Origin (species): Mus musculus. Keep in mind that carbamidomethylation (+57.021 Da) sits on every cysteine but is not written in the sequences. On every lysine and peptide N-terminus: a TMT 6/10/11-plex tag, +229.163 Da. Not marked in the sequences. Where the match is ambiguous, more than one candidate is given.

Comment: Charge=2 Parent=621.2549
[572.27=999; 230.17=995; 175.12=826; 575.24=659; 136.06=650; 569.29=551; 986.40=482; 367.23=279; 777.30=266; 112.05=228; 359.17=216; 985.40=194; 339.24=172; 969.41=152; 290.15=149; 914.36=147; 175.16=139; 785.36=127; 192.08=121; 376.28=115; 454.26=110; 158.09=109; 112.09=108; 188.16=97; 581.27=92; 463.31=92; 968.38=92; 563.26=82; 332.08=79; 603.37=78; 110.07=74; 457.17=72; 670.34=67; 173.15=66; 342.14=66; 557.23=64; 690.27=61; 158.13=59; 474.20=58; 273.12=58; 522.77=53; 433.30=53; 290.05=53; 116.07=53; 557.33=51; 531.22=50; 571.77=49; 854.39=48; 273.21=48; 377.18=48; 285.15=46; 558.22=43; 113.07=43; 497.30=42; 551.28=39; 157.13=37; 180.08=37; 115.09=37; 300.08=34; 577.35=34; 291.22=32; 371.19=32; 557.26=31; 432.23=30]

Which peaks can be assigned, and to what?
  175.12 y1 +R
  290.15 y2 +D
  367.23 b1 +H
  454.26 b2 +S
  569.29 b3 +D
  670.34 b4 +T
  785.36 b5 +D
  158.09 y1-NH3
  273.12 y2-NH3
  359.17 y3-H3PO4
  474.20 y4-H3PO4
  575.24 y5-H3PO4
  690.27 y6-H3PO4
  777.30 y7-H3PO4
  551.28 b3-H2O
  854.39 b6-H3PO4
  969.41 b7-H3PO4
  339.24 a1
  572.27 precursor-H3PO4++
  110.07 imm H
  112.09 imm R-NH3
  230.17 tag ion

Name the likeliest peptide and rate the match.
HSDTDS(ph)DR (confidence 99%)

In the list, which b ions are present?
b1, b2, b3, b4 and b5.

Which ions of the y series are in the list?
y1 and y2.